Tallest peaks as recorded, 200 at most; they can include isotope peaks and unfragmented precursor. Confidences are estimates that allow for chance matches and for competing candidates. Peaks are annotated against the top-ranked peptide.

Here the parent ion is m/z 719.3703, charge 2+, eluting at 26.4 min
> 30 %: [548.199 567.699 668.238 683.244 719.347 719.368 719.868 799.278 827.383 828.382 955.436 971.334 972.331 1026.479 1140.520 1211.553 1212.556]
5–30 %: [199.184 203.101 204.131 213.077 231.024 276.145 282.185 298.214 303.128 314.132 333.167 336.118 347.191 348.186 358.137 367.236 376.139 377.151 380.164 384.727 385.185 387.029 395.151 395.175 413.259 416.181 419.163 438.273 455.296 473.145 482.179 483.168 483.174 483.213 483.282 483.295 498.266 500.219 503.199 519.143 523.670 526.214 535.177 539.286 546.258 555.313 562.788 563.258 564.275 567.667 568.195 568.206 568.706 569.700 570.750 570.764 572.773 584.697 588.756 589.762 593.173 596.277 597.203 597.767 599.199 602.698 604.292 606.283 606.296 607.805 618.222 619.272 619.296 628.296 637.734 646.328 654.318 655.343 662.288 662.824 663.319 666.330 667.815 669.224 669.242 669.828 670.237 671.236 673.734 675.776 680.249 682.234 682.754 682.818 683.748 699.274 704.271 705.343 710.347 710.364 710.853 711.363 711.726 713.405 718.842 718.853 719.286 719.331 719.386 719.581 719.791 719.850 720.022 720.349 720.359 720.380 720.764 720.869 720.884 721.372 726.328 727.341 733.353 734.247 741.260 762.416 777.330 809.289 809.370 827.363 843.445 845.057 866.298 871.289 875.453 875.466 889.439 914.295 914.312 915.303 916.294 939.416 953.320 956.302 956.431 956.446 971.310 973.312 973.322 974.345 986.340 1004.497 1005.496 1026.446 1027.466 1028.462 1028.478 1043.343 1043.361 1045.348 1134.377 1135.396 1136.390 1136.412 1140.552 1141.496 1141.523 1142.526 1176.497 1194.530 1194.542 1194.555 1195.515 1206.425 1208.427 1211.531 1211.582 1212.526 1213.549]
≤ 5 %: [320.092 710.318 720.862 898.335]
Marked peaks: y2 +GK = 204.131 | y5 +ETE = 563.258 | y6 +Y = 726.328 | y7 +T = 827.383 | y8 +Q = 955.436 | y9 +A = 1026.479 | y10 +N = 1140.520 | y10++ = 570.764 | y11 +A = 1211.553 | y11++ = 606.283 | y12++ +I = 662.824 | b3 +IIA = 298.214 | b5 +NA = 483.295 | b8 +QTY = 875.453 | b9 +E = 1004.497 | y7-H2O = 809.370 | y11-NH3 = 1194.530 | y11-NH3++ = 597.767 | y12-NH3++ = 654.318 | a2 = 199.184 | a5 = 455.296 | precursor-H2O++ = 710.364 | precursor-NH3++ = 710.853 | precursor++ = 719.368 | int(ANAQ) = 385.185 | y12++ isotope = 663.319 | y7 isotope = 828.382 | y8 isotope = 956.446 | b9 isotope = 1005.496 | y10 isotope = 1141.523 | y10 2nd isotope = 1142.526 | y11 isotope = 1212.556
First choice: IIANAQTYETEGK (prob. 0.99)
Chemical formula: C62H100N16O23
Calculated mass: 1436.7147 Da
Precursor mass error: +7.9 ppm
Share of listed intensity explained: 29%
Protein match: aminomethyltransferase (NEF87_002430, A0ABY6HRW2)

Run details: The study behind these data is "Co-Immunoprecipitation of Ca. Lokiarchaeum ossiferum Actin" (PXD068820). Sample: Candidatus Lokiarchaeum ossiferum. Experimental condition: material: formaldehyde-crosslinked cell lysate; treatment: IgG beads (control); extract: immunoprecipitation, on-bead digest. Digestion of the proteins employed trypsin. Run on timsTOF HT.